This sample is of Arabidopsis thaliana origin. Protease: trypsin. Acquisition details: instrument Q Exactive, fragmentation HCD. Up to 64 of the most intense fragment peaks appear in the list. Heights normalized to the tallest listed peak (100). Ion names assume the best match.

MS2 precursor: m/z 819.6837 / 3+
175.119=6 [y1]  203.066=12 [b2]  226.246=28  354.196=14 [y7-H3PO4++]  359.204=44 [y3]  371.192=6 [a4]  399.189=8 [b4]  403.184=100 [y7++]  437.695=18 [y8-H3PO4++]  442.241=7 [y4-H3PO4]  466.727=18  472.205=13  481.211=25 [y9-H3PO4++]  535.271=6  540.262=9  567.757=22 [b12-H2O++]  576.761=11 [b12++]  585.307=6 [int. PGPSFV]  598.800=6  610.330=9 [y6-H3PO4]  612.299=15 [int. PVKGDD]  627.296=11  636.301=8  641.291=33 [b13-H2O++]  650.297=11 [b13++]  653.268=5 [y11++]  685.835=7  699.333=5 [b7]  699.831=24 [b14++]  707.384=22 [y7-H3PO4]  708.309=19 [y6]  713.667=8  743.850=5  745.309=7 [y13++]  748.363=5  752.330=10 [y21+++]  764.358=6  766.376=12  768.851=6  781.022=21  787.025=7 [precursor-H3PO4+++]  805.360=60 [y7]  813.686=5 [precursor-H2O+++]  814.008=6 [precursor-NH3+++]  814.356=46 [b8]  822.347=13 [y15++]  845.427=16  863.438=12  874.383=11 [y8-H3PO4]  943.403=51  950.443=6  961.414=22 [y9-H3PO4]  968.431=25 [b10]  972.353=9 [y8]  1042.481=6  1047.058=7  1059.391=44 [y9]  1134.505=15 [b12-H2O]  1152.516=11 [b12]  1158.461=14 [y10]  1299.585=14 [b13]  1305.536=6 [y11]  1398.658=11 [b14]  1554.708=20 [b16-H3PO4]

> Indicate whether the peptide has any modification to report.
Yes. Modification(s): phosphorylation on S16 and phosphorylation on T20.

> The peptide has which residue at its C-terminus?
Arginine, i.e. R.

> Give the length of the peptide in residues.
It has 23 residues.

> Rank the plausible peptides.
SDPVKGDDPGPSFVSS[+79.9663]PPAT[+79.9663]PSR (0.98)